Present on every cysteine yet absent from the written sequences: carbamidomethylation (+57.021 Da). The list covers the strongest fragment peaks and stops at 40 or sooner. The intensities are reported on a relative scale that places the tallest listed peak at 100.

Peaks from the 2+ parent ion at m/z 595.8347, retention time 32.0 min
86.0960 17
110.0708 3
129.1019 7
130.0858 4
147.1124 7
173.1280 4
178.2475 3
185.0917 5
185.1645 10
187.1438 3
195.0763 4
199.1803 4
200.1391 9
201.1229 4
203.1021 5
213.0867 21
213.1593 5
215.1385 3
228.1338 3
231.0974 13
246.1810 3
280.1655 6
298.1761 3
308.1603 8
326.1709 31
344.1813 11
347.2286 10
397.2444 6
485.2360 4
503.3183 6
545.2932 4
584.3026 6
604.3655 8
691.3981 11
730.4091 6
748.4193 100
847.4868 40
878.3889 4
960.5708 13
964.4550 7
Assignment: ETLVGSTGVTVK
Estimated probability: 99%
Modified residues: none | Formula: C51H91N13O19 | Precursor neutral mass: 1189.655 Da
Identified fragments:
86.0960 17 imm. L/I
110.0708 3 unassigned
129.1019 7 y1-H2O
130.0858 4 y1-NH3
147.1124 7 y1
173.1280 4 int VT-CO
178.2475 3 unassigned
185.0917 5 unassigned
185.1645 10 int LV-CO
187.1438 3 int TL-CO
195.0763 4 unassigned
199.1803 4 unassigned
200.1391 9 unassigned
201.1229 4 int VT
203.1021 5 a2
213.0867 21 b2-H2O
213.1593 5 int LV
215.1385 3 int TL
228.1338 3 unassigned
231.0974 13 b2
246.1810 3 y2
280.1655 6 unassigned
298.1761 3 unassigned
308.1603 8 unassigned
326.1709 31 b3-H2O
344.1813 11 b3
347.2286 10 y3
397.2444 6 unassigned
485.2360 4 unassigned
503.3183 6 y5
545.2932 4 unassigned
584.3026 6 unassigned
604.3655 8 y6
691.3981 11 y7
730.4091 6 y8-H2O
748.4193 100 y8
847.4868 40 y9
878.3889 4 unassigned
960.5708 13 y10
964.4550 7 unassigned

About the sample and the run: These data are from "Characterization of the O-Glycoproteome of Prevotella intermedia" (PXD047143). Sample origin: Prevotella intermedia ATCC 25611 = DSM 20706. Conditions of this sample: strain: ATCC 25611. Digest: trypsin. Measurements were performed with Orbitrap Fusion Lumos as the instrument.